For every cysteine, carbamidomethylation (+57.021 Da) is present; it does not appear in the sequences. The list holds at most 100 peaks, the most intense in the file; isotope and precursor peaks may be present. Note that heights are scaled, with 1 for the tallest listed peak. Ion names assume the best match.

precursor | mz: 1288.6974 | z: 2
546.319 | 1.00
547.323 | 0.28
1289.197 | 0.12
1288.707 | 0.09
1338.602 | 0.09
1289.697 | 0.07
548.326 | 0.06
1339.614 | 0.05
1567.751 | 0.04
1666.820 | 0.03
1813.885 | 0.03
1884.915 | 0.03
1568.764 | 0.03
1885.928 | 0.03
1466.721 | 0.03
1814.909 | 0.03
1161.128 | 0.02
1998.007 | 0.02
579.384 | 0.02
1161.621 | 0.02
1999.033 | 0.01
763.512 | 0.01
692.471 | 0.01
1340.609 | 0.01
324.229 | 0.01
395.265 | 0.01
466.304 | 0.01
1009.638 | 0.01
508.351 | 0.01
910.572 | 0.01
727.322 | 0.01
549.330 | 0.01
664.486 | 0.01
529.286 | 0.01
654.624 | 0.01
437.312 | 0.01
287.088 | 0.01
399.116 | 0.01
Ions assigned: 727.322 [y6] | 1338.602 [y12] | 1466.721 [y13] | 1567.751 [y14] | 1666.820 [y15] | 1813.885 [y16] | 1884.915 [y17] | 1998.007 [y18] | 1161.128 [y21 2+] | 466.304 [b5] | 579.384 [b6] | 692.471 [b7] | 763.512 [b8] | 910.572 [b9] | 1009.638 [b10] | 324.229 [PLL internal] | 395.265 [LAPL internal] | 437.312 [PLLL internal] | 508.351 [PLLLA internal] | 1161.621 [y21 2+ M+1] | 1339.614 [y12 M+1] | 1340.609 [y12 M+2] | 1568.764 [y14 M+1] | 1885.928 [y17 M+1]
Top candidate: ALAPLLLAFVTKPNSALESCSFAR, 0.90
Mods: only the fixed ones
Formula: C117H190N30O33S
Calculated monoisotopic mass: 2575.3832 Da
Mass error: -1.2 ppm
Explained intensity: 25%
Cleavages seen: 10 of 23
Residues whose order the peaks leave open: A1-A3, P4-L5, P13-E18, S19-R24

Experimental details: Sample: Homo sapiens. The protease used was trypsin. Fragmentation technique: HCD.